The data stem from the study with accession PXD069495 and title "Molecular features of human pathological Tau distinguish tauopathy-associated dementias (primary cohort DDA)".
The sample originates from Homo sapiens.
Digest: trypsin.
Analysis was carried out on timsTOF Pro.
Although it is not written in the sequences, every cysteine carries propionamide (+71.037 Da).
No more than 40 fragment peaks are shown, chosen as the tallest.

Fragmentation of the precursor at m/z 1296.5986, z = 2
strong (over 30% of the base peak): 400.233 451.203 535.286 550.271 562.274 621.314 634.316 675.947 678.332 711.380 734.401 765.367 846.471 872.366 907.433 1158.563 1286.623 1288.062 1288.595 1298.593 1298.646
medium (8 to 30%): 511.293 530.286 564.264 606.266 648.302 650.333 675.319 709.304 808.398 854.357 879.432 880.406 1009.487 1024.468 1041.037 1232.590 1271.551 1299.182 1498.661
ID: LCYVALDFEQEMATVASSSSLEK
Certainty: fairly high, 90%
Molecular formula: C112H178N26O40S2
Theoretical neutral mass: 2591.2135 Da
Bonds covered: 6 of 22
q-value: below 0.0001
Marked peaks: {"b3": 451.203, "b4": 550.271, "b5": 621.314, "y6": 650.333, "b6": 734.401, "y8": 808.398}